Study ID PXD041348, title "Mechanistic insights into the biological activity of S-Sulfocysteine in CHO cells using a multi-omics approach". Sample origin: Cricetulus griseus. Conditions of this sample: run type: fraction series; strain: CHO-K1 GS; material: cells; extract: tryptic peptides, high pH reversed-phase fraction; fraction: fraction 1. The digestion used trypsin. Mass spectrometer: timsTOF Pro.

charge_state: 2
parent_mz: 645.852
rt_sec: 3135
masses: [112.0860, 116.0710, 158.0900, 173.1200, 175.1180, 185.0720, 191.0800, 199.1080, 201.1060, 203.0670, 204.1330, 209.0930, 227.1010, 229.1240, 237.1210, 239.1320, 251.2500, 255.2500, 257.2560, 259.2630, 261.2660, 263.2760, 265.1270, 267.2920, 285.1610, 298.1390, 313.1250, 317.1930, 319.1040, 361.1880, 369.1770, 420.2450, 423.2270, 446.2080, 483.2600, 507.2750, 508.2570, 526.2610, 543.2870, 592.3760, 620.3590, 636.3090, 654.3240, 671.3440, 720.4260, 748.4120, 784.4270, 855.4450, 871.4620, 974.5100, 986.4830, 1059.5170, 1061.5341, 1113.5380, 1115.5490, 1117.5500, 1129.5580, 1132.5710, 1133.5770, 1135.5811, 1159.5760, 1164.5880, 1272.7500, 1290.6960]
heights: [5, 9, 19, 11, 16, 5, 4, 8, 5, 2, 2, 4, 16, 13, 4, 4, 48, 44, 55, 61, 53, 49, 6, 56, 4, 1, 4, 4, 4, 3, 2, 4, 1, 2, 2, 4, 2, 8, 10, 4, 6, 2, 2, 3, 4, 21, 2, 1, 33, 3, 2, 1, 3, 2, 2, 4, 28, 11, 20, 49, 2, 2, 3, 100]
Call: [TMTpro]-DSLQPEAAR, 0.99
Modified residues: a TMTpro tag on the N-terminus | Molecular formula: C48[13C]7H92N14[15N]2O19 | Calculated mass: 1289.6900 Da | Backbone bonds with an ion: 6 of 8 | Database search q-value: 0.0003 | Observed mass: 1289.689 Da | Order not shown by the fragments: P5-E6
Interpreted peaks:
112.0860: Imm-R-NH3
158.0900: y1-NH3+
175.1180: y1+
317.1930: y3+
420.2450: b1+
507.2750: b2+
526.2610: y5-NH3+
543.2870: y5+
620.3590: b3+
654.3240: y6-NH3+
671.3440: y6+
748.4120: b4+
784.4270: y7+
871.4620: y8+
974.5100: b6+
1290.6960: p+